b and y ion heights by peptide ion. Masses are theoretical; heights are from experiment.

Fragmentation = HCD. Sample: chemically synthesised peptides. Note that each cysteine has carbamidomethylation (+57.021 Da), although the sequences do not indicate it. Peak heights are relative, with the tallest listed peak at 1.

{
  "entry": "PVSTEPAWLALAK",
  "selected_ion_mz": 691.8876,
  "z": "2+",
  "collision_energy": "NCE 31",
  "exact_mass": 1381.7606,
  "mz": [147.113,197.128,218.150,284.160,331.234,385.208,402.271,514.251,515.355,701.434,869.524,998.567,1052.541,1099.615,1186.647,1285.715],
  "h": [0.30,0.70,0.11,0.25,0.10,0.10,0.18,0.25,0.05,0.12,1.00,0.16,0.06,0.25,0.99,0.18],
  "label": ["y1","b2","y2","b3","y3","b4","y4","b5","y5","y6","y8","y9","b10","y10","y11","y12"]
}

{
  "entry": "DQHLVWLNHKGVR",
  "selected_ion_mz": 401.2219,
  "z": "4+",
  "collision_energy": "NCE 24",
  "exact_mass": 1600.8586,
  "mz": [175.119,230.156,244.093,247.622,274.187,275.168,297.156,298.685,331.209,337.195,355.706,370.217,381.152,390.195,407.912,412.248,453.598,459.304,494.236,496.285,505.288,554.822,593.304,596.363,611.364,710.406,779.383,823.490],
  "h": [0.03,0.02,0.02,0.02,0.01,0.02,0.01,0.09,0.12,0.11,0.22,0.01,0.19,0.02,0.01,0.57,0.15,0.08,0.28,0.02,1.00,0.08,0.15,0.06,0.04,0.10,0.02,0.02],
  "label": ["y1","y4(2+)","b2","b4(2+)","y2","y7(3+)","b5(2+)","y5(2+)","y3","y8(3+)","y6(2+)","y9(3+)","b3","b6(2+)","y10(3+)","y7(2+)","y11(3+)","y4","b4","y12(3+)","y8(2+)","y9(2+)","b5","y5","y10(2+)","y6","b6","y7"]
}

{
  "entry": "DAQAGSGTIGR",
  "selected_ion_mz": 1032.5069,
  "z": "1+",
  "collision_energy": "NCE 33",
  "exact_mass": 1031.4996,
  "mz": [175.119,315.130,345.224,443.188,503.294,530.221,590.326,688.290,718.384,917.480],
  "h": [0.15,0.06,0.04,0.05,0.05,0.06,0.03,0.07,0.06,1.00],
  "label": ["y1","b3","y3","b5","y5","b6","y6","b8","y8","y10"]
}

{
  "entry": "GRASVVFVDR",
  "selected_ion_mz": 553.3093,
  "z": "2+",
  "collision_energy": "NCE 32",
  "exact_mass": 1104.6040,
  "mz": [175.119,214.130,290.146,359.206,372.199,389.214,471.267,524.799,536.283,570.336,635.351,717.404,734.420,816.473,821.452,892.489,931.500],
  "h": [1.00,0.14,0.06,0.05,0.06,0.06,0.06,0.04,0.30,0.25,0.31,0.35,0.14,0.16,0.33,0.55,0.87],
  "label": ["y1","b2","y2","b7(2+)","b4","y3","b5","y9(2+)","y4","b6","y5","b7","y6","b8","y7","y8","b9"]
}

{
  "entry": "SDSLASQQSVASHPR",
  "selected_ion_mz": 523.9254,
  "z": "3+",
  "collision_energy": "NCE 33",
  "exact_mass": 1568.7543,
  "mz": [175.119,203.066,272.172,284.154,290.098,377.204,403.182,409.231,474.219,496.263,505.262,548.778,567.300,584.297,640.839,666.368,684.355,698.329,753.400,881.459,1009.517,1096.549,1167.587],
  "h": [0.28,0.78,0.68,0.06,0.64,0.05,0.05,0.22,0.07,0.74,0.19,0.49,1.00,0.93,0.16,0.47,0.30,0.06,0.82,0.55,0.08,0.12,0.07],
  "label": ["y1","b2","y2","y5(2+)","b3","y7(2+)","b4","y3","b5","y4","y9(2+)","y10(2+)","y5","y11(2+)","y12(2+)","y6","y13(2+)","b14(2+)","y7","y8","y9","y10","y11"]
}